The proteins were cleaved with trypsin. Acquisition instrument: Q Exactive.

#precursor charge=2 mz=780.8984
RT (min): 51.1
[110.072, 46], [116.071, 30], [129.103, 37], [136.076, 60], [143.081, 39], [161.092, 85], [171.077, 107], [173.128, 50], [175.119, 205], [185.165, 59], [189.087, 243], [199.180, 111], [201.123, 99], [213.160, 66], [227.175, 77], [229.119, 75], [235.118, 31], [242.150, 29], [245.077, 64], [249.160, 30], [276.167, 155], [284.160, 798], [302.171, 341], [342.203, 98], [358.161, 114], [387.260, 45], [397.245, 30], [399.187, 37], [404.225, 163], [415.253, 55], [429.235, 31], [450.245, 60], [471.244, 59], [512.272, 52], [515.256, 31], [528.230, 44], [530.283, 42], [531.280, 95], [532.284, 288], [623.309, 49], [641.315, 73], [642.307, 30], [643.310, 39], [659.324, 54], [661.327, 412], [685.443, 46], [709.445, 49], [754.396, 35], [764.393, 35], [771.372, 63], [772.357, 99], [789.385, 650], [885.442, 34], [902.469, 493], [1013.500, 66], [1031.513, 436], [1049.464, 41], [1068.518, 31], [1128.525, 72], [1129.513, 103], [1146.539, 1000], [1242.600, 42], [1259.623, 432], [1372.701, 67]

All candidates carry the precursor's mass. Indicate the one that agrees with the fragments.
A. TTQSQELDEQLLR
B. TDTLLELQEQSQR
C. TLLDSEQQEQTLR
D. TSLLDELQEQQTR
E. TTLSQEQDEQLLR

Choice D (TSLLDELQEQQTR). How many b and y ions match? 1 for A, 1 for B, 5 for C, 16 for D and 3 for E.

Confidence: 0.99
Explained peaks: {"161.092": "a2", "171.077": "b2-H2O", "173.128": "int(SL-CO)", "175.119": "y1", "189.087": "b2", "199.180": "int(LL-CO)", "201.123": "int(SL)", "227.175": "int(LL)", "229.119": "int(LD)", "242.150": "int(LQ)", "245.077": "int(DE)", "276.167": "y2", "284.160": "b3-H2O", "302.171": "b3", "342.203": "int(LLD)", "358.161": "int(LDE)", "387.260": "a4", "397.245": "b4-H2O", "404.225": "y3", "415.253": "b4", "429.235": "int(SLLD)", "471.244": "int(LLDE)", "512.272": "b5-H2O", "515.256": "y4-NH3", "530.283": "b5", "532.284": "y4", "641.315": "b6-H2O", "643.310": "y5-H2O", "659.324": "b6", "661.327": "y5", "754.396": "b7-H2O", "771.372": "y6-H2O", "772.357": "y6-NH3", "789.385": "y6", "885.442": "y7-NH3", "902.469": "y7", "1013.500": "y8-H2O", "1031.513": "y8", "1128.525": "y9-H2O", "1129.513": "y9-NH3", "1146.539": "y9", "1242.600": "y10-NH3", "1259.623": "y10", "1372.701": "y11"}